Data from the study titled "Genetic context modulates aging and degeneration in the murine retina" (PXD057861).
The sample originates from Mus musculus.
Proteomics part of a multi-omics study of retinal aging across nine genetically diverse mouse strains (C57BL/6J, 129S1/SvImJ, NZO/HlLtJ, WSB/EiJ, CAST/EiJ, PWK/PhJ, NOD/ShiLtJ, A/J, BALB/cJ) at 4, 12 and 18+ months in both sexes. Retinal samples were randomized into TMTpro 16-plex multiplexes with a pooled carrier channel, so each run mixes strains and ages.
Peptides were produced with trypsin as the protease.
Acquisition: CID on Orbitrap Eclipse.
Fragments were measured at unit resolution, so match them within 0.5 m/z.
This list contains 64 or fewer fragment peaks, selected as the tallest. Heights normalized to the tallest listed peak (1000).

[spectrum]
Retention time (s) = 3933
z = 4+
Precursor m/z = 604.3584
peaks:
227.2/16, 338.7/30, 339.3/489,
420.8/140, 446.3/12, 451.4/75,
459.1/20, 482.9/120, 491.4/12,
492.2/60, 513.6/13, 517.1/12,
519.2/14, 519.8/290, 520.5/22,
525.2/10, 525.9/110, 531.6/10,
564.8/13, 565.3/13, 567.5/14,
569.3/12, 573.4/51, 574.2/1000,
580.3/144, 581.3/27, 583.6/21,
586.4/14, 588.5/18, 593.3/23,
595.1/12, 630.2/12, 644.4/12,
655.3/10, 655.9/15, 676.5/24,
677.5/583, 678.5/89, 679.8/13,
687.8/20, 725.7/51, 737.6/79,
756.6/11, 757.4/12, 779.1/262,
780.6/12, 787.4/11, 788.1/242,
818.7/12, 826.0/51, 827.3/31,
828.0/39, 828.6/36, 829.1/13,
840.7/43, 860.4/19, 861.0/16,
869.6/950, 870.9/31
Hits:
1) [TMTpro]-VQK[TMTpro]PPTDVTYPEK[TMTpro]	almost certain, 99%
Modified residues: a TMTpro tag on the N-terminus, a TMTpro tag on K3 and a TMTpro tag on K13; Mass error: +0.3 ppm; From protein: NADH dehydrogenase (Ubiquinone) flavoprotein 3 (Ndufv3, Q91WP8); Precursor neutral mass: 2413.404 Da
Assigned peaks: 339.3 = y3++ | 420.8 = y4++ | 451.4 = y1 | 482.9 = b3++ | 580.3 = y2 or b5++ | 677.5 = y3 | 678.5 = y3 13C | 737.6 = b8++ | 779.1 = b9-H2O++ | 788.1 = b9++ | 840.7 = y4 | 869.6 = b10++